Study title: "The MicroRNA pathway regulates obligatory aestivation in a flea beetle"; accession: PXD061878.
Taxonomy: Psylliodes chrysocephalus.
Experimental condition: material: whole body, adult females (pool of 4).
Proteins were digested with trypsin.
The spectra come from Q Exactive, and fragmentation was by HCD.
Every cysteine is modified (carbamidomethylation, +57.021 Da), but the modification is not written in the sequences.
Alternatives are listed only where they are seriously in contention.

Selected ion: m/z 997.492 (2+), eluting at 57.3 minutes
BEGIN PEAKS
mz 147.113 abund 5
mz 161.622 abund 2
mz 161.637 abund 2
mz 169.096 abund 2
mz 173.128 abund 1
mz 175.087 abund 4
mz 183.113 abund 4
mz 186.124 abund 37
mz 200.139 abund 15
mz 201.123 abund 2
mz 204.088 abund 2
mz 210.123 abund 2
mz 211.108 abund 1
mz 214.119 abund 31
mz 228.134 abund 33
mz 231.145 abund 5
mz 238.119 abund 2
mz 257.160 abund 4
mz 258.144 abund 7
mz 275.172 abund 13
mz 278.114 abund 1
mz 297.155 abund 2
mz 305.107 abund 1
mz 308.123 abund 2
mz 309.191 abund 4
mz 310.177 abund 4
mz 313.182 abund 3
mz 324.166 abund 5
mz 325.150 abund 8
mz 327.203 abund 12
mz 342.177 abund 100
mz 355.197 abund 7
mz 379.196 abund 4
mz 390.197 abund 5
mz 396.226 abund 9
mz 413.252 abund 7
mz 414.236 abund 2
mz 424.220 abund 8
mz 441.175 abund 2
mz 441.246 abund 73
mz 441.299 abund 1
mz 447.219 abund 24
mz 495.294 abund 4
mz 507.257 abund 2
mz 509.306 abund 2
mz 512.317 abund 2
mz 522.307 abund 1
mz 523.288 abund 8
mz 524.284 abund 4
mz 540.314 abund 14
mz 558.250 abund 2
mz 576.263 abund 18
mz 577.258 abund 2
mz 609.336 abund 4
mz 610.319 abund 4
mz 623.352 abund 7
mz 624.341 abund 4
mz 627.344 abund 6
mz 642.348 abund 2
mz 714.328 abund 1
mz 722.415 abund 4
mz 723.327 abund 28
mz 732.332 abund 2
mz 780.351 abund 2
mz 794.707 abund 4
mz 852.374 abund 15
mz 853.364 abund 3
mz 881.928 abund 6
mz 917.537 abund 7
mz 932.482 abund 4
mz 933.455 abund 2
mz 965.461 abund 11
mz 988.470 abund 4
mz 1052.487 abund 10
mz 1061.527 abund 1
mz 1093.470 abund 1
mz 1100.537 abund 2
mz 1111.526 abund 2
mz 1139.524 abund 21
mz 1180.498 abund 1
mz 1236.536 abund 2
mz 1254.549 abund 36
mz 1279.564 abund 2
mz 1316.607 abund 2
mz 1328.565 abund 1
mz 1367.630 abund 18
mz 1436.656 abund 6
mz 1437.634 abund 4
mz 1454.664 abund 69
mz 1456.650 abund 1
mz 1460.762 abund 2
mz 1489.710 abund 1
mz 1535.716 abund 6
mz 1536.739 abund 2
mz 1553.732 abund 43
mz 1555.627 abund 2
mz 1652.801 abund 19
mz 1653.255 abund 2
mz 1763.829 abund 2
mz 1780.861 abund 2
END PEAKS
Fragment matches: 147.113 -> y(1) +K, 275.172 -> y(2) +Q, 390.197 -> y(3) +D, 447.219 -> y(4) +G, 576.263 -> y(5) +E, 723.327 -> y(6) +F, 852.374 -> y(7) +E, 965.461 -> y(8) +L, 1052.487 -> y(9) +S, 1139.524 -> y(10) +S, 1254.549 -> y(11) +D, 1367.630 -> y(12) +L, 1454.664 -> y(13) +S, 1553.732 -> y(14) +V, 1652.801 -> y(15) +V, 1780.861 -> y(16) +Q, 214.119 -> b(2) +NV, 342.177 -> b(3) +Q, 441.246 -> b(4) +V, 540.314 -> b(5) +V, 627.344 -> b(6) +S, 257.160 -> y(2)-18, 258.144 -> y(2)-17, 558.250 -> y(5)-18, 1236.536 -> y(11)-18, 1436.656 -> y(13)-18, 1437.634 -> y(13)-17, 1535.716 -> y(14)-18, 1763.829 -> y(16)-17, 881.928 -> y(16)-18(2+), 324.166 -> b(3)-18, 325.150 -> b(3)-17, 424.220 -> b(4)-17, 522.307 -> b(5)-18, 523.288 -> b(5)-17, 609.336 -> b(6)-18, 610.319 -> b(6)-17, 722.415 -> b(7)-18, 186.124 -> a(2), 413.252 -> a(4), 512.317 -> a(5), 173.128 -> int(SL-28), 183.113 -> int(SL-18), 200.139 -> int(VQ-28), 201.123 -> int(SL), 228.134 -> int(VQ), 327.203 -> int(VQV), 414.236 -> int(QVVS)
Peptide call: NVQVVSLDSSLEFEGDQK
ID confidence: 0.99
Molecular formula: C85H136N22O33
Share of listed intensity explained: 84%
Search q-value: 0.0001
Protein: Vitellogenin (PSYICH_LOCUS4678, A0A9P0GB72)
Protein positions: 1202-1219
Protein's organism: Psylliodes chrysocephalus
Order not fixed by the main ion series: N1-V2